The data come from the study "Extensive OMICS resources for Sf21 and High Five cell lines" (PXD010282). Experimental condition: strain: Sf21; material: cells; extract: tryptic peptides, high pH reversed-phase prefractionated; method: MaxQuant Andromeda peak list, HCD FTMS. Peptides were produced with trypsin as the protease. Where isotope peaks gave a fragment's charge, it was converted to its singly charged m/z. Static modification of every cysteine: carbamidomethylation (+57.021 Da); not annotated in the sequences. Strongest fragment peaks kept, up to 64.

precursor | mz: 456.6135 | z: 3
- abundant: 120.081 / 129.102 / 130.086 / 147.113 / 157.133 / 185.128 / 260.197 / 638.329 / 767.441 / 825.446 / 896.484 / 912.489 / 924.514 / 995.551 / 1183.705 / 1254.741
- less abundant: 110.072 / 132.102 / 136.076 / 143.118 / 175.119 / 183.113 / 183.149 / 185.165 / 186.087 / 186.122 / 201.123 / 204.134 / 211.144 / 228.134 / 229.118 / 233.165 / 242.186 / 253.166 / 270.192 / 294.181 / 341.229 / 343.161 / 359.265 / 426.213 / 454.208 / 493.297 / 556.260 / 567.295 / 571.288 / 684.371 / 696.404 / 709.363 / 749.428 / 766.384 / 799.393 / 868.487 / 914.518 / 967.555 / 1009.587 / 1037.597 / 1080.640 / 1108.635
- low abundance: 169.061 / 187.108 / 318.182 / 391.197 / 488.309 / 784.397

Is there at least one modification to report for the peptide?
None to report.

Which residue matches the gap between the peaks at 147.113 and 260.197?
It works out to 113.084, which fits leucine or isoleucine (L/I) (residue mass 113.084).

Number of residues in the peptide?
12 residues.

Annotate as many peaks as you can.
{"147.113": "y1 +K", "260.197": "y2 +L", "359.265": "y3 +V", "488.309": "y4 +E", "914.518": "y8", "1183.705": "y10 +LR", "1254.741": "y11 +A", "185.128": "b2 +LA", "767.441": "b7", "1108.635": "b10 +LEV", "129.102": "y1-H2O", "130.086": "y1-NH3", "242.186": "y2-H2O", "749.428": "b7-H2O", "157.133": "a2", "1080.640": "a10", "341.229": "ALR internal", "556.260": "PESLE internal"}

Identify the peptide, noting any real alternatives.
{"LALRPESLEVLK": "confident"}

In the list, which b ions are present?
b2, b7 and b10.

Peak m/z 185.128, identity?
It is b2 at m/z 185.128: the first 2 residues (LA), charge 1+.

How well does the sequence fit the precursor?
With a calculated m/z of 456.6134, the error comes to +0.2 ppm.